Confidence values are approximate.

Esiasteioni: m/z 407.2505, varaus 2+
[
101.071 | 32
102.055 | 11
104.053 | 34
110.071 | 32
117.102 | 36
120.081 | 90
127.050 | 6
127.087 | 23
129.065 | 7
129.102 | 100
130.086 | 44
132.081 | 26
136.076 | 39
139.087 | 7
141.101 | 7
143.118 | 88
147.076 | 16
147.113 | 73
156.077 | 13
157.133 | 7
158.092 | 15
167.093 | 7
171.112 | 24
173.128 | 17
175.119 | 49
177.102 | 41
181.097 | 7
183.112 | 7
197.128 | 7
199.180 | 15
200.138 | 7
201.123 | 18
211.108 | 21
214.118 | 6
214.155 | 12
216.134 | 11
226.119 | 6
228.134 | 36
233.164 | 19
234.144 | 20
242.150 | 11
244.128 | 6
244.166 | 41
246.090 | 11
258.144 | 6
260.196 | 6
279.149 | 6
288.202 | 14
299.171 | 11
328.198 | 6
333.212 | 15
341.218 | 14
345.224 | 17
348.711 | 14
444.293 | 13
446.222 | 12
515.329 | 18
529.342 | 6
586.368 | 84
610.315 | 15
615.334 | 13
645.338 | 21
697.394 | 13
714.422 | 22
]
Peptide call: LNLQGLR (55%); else [Carbamidomethyl]-LQAVGLR (5%); else other (40%)
Fragment ions for the leading candidate: 101.071 = Q immonium, 158.092 = y1-NH3, 175.119 = y1, 200.138 = a2, 211.108 = b2-NH3, 228.134 = b2, 288.202 = y2, 328.198 = y3-NH3, 341.218 = b3, 345.224 = y3, 586.368 = y5

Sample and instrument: Digested with trypsin. Instrument: Q Exactive, HCD.